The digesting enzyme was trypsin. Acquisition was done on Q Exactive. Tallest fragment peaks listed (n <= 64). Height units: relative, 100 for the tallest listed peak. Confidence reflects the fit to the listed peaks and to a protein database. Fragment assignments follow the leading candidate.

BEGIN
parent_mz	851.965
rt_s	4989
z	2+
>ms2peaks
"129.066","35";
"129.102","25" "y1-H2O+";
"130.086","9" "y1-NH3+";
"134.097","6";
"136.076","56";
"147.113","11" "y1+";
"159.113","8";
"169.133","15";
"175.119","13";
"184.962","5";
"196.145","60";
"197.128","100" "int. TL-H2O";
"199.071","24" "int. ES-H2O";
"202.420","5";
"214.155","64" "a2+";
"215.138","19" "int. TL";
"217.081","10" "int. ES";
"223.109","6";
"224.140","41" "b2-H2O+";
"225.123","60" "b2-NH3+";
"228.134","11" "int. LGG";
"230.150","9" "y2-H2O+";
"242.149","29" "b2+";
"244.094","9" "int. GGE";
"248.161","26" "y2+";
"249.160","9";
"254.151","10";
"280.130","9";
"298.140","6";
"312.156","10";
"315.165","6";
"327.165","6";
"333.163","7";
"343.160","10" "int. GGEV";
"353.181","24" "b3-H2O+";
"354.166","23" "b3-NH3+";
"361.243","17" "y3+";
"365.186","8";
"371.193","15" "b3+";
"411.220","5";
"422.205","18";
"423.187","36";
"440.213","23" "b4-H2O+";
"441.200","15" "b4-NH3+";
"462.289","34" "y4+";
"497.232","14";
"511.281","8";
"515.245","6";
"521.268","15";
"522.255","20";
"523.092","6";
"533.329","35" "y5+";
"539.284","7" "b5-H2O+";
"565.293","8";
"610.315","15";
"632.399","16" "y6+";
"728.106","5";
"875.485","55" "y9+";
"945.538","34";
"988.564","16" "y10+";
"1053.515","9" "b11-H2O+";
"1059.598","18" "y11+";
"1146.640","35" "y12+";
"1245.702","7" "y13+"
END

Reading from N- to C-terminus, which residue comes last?
Residue: lysine (K).

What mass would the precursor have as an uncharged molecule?
From (m/z − 1.00728) × 2 we get 1701.915 Da.

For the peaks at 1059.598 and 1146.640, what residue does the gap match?
With a residue mass of 87.032, serine (S) matches the gap of 87.042.

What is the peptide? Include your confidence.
{"QIESVSALGGEVATLTK": "99%"}

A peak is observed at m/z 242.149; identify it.
m/z 242.149 is due to b2+, that is, the first 2 residues (QI), charge 1+.

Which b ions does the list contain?
b2 and b3.